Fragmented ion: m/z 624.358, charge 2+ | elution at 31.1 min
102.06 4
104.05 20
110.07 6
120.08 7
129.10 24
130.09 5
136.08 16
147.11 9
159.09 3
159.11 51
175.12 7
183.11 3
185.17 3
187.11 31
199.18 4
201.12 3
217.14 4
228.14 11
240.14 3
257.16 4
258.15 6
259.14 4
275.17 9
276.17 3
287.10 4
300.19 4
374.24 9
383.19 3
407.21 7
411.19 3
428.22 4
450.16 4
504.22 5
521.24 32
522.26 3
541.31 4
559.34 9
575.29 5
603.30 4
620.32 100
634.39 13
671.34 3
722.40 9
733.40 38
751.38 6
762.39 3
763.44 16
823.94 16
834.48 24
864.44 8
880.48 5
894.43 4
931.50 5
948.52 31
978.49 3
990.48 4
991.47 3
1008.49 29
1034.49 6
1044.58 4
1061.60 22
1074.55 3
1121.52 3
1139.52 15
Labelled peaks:
ion	m/z
y1+	147.11
y2+	275.17
y3+	374.24
y5+	634.39
y6+	763.44
y7+	834.48
y8+	948.52
y9+	1061.60
b2+	187.11
b3+	300.19
y1-H2O+	129.10
y1-NH3+	130.09
y2-H2O+	257.16
y2-NH3+	258.15
y8-NH3+	931.50
y9-NH3+	1044.58
a2+	159.11
LNAE internal	428.22
immonium E	102.06
immonium F	120.08
First choice: SVLNAELFVQK
Estimated confidence: 99%
Alternatives: none close
PTMs: none
Calculated mass: 1246.6921 Da
Explained intensity: 39%
Bond coverage: 8 of 10
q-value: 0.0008
Neutral mass: 1246.701 Da

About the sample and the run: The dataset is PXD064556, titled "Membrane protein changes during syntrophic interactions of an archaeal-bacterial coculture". Species in the dataset: Nitratidesulfovibrio vulgaris str. Hildenborough and Methanococcus maripaludis S2. Recorded for this sample: treatment: monoculture; material: whole cells; medium: CCMA medium, anaerobic, 37 °C; time: stationary phase. Digestion was done with trypsin. Instrument = Orbitrap Exploris 480; fragmentation = HCD.